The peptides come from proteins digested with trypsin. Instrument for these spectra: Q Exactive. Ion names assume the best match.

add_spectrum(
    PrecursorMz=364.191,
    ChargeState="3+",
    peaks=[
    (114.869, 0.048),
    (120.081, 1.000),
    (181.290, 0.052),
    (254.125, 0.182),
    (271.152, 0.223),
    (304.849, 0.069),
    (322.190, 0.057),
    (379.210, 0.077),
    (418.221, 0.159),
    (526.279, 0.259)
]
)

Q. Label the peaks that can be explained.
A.
- y2, 322.19
- y4, 526.28
- b2, 271.15
- b3, 418.22
- b2-NH3, 254.13
- imm(F), 120.08

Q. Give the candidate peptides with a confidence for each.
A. NRFFGFRF - 0.99

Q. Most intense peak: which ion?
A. m/z 120.081: imm(F), the immonium ion of phenylalanine.

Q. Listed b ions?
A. b2 and b3.

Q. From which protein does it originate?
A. Uncharacterized protein YydD (yydD, Q45598), residues 579 to 586.

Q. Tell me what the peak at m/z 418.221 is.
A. The identity of the m/z 418.221 peak is b3: the first 3 residues (NRF), charge 1+.